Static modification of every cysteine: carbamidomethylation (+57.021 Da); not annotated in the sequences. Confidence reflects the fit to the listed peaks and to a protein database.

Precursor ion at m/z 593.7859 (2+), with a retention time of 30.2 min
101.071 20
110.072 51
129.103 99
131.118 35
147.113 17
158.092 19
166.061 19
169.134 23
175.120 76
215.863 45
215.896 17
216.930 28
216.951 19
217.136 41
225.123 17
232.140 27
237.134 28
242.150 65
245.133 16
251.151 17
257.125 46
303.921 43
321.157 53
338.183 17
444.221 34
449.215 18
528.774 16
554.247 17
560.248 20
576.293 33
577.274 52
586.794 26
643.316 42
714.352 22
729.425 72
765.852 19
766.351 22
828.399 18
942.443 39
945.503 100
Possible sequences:
#1 IMNNAAQPDGR: firm
Molecular formula: C47H79N17O17S
Mass error: +1.0 ppm
Cleavages seen: 7 of 10
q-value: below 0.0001
Order not fixed by the main ion series: I1-M2, A6-Q7, P8-D9
Fragment assignments:
175.120 y1
257.125 int. NAA
643.316 y6
217.136 a2
942.443 y9
444.221 y4
232.140 y2
714.352 y7
101.071 immonium Q
158.092 y1-NH3
828.399 y8
245.133 b2

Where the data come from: In terms of species, the sample is from Mus musculus. Sample details: genotype: wild type; health: healthy. The digest was prepared with trypsin. Precursors were fragmented using HCD; instrument: Q Exactive HF-X.